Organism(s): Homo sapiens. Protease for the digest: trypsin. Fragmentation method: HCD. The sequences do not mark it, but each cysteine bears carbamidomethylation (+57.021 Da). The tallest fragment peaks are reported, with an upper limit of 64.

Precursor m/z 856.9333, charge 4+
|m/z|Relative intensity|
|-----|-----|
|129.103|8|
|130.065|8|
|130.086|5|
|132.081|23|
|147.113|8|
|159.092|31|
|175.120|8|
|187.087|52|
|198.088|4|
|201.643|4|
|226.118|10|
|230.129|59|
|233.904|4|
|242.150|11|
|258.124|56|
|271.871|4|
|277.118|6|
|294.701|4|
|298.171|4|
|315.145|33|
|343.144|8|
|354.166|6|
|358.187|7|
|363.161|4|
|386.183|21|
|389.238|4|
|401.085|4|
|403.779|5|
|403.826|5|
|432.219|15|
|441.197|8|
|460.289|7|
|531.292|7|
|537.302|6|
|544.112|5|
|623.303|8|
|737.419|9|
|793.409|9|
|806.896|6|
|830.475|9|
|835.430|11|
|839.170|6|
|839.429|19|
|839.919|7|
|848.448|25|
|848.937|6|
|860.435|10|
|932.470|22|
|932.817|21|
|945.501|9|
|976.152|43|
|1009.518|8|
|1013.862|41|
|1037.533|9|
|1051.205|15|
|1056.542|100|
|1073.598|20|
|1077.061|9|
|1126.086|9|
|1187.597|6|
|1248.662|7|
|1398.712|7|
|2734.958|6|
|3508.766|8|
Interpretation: AWGAIMTEADKVSELHQEVKNNLLNEDLEK [probable]
Modifications: none
Calculated monoisotopic mass: 3423.6980 Da
Share of listed intensity explained: 55%
Bonds covered: 11 of 29
Protein match: Protein kinase C and casein kinase substrate in neurons protein 1 (PACSIN1, Q9BY11)
Neutral mass: 3423.704 Da
Order not shown by the fragments: T7-K11, V12-Q17, E18-L23, L24-D27, L28-E29
Assigned peaks: 129.10 y1-H2O | 130.09 y1-NH3 | 147.11 y1 | 159.09 immonium W | 230.13 a2 | 242.15 internal GAI | 258.12 b2 | 315.15 b3 | 358.19 a4 | 386.18 b4 | 389.24 y3 | 623.30 b17^3 | 839.17 y29^4 | 839.43 y29^4 iso1 | 860.44 y7 | 932.47 y24^3 | 976.15 y25^3 | 1013.86 y26^3 | 1037.53 y27^3 | 1056.54 y28^3 | 1126.09 y19^2